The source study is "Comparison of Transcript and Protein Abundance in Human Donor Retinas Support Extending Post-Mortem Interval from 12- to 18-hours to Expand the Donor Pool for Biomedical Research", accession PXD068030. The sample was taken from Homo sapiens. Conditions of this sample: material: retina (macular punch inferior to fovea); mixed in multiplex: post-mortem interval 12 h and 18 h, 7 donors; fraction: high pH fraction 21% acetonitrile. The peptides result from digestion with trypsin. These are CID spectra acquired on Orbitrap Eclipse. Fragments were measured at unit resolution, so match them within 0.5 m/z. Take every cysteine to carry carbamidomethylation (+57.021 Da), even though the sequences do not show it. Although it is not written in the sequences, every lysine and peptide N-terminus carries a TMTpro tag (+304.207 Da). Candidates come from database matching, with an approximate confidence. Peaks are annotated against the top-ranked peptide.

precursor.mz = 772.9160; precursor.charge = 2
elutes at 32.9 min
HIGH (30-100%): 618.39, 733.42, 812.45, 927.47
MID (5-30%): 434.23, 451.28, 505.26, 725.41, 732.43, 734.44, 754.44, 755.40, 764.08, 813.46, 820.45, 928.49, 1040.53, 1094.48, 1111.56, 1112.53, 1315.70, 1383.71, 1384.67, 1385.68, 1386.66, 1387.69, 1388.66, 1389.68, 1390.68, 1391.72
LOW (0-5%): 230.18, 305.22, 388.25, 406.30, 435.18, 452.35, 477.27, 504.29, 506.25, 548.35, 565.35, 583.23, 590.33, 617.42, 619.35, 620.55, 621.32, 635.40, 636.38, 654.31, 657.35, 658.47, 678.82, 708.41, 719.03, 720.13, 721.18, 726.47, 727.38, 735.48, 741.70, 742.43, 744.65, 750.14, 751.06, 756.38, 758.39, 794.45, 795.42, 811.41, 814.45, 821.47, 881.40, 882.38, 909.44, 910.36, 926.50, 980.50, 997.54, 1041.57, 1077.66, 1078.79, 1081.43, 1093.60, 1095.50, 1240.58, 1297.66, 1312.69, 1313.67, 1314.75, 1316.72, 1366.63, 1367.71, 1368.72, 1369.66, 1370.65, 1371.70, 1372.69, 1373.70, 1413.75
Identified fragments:
y1 +K: 451.28
y2 +N: 565.35
y3 +C: 725.41
y4 +S: 812.45
y5 +N[Deamidated]: 927.47
y6 +L: 1040.53
y7 +A: 1111.56
b1 +E: 434.23
b2 +A: 505.26
b3 +L: 618.39
b4 +N[Deamidated]: 733.42
b5 +S: 820.45
b6 +C: 980.50
b7 +N: 1094.48
y5-H2O: 909.44
a1: 406.30
a3: 590.33
precursor-H2O++: 764.08
b1 13C: 435.18
y1 13C: 452.35
b2 13C: 506.25
b3 13C: 619.35
y3 13C: 726.47
b4 13C: 734.44
y4 13C: 813.46
b5 13C: 821.47
y5-H2O 13C: 910.36
y5 13C: 928.49
y6 13C: 1041.57
b7 13C: 1095.50
y7 13C: 1112.53
Peptide candidates: {"EALN[Deamidated]SCNK": "firm, 99%"}
Modified residues: deamidation on N4; Molecular formula: C52[13C]14H111N13[15N]4O22S; Error: +0.8 ppm; Matched intensity: 62%; Protein match: Nucleolin (NCL, P19338); Location: 538-545; Neutral mass: 1543.817 Da; Order not shown by the fragments: none